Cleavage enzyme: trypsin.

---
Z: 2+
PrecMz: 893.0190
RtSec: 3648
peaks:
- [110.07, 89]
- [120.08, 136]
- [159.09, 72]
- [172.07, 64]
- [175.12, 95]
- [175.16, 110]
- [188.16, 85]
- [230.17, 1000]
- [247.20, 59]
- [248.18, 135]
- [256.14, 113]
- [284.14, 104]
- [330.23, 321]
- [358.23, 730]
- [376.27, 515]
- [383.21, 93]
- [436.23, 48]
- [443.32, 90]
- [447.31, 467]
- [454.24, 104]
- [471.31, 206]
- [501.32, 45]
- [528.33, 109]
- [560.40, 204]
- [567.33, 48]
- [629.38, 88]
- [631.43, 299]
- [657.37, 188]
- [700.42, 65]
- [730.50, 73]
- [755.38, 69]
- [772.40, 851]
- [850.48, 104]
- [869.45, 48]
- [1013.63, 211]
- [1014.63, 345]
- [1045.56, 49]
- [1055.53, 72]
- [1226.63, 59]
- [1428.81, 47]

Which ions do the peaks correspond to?
376.27 y1+, 447.31 y2+, 560.40 y3+, 631.43 y4+, 730.50 y5+, 1013.63 y7+, 358.23 b1+, 471.31 b2+, 528.33 b3+, 657.37 b4+, 772.40 b5+, 869.45 b6+, 1055.53 b7+, 755.38 b5-NH3+, 330.23 a1+, 443.32 a2+, 629.38 a4+, 256.14 internal-PW-CO, 284.14 internal-PW, 383.21 internal-PWV, 454.24 internal-PWVA, 567.33 internal-PWVAI, 159.09 W immonium, 230.17 tag ion

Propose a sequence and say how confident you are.
[+229.1629]-QLGEDPWVAIAK[+229.1629]
Confidence: confident, 99%

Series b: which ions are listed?
b1, b2, b3, b4, b5, b6 and b7.